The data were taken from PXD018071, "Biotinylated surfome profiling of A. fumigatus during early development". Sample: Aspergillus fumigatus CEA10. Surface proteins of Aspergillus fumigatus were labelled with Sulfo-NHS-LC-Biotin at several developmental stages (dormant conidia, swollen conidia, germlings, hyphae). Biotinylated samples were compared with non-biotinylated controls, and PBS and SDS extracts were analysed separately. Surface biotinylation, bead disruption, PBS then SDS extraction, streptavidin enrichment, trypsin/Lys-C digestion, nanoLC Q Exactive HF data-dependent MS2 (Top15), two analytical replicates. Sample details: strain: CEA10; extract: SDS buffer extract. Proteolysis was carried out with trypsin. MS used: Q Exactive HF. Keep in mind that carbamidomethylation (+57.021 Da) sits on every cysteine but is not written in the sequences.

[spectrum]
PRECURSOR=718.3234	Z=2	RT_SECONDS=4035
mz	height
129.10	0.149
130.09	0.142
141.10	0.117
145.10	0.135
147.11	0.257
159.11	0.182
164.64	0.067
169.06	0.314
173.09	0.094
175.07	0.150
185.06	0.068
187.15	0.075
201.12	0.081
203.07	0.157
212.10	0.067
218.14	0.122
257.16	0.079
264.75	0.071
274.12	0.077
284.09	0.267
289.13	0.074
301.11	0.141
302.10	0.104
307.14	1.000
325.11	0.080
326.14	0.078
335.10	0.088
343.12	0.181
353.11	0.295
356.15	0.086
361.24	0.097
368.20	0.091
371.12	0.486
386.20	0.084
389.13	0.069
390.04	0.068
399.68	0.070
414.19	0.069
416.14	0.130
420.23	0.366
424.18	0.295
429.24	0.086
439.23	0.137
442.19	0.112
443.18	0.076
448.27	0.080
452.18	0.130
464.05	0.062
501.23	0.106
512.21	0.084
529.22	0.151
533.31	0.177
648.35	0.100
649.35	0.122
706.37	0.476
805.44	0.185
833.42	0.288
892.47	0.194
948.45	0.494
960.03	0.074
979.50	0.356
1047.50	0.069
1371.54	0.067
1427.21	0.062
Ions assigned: y1 (147.11); y2 (307.14); y3 (420.23); y4 (533.31); y5 (648.35); y7 (833.42); y8 (948.45); y9 (1047.50); b3 (302.10); b4 (389.13); y1-H2O (129.10); y1-NH3 (130.09); y2-H2O (289.13); b2-H2O (169.06); b3-H2O (284.09); b4-H2O (371.12); internal DS-CO (175.07); internal DS-H2O (185.06); internal DS (203.07); internal IC (274.12); internal DGQ (301.11); internal DGQD (416.14)
Interpretation: EGDSVDGQDLICK (0.99)
PTMs: only the fixed ones | Calculated mass: 1434.6297 Da | Mass error: +1.8 ppm | Share of listed intensity explained: 49% | Bond coverage: 9 of 12
Likely co-fragmented peptide: ATGGGLSSVGGGSSTIK [z=2] - b2 (173.09); y3 (361.24); y4 (448.27); y7 (649.35); y8 (706.37); y9 (805.44); y10 (892.47); y11 (979.50)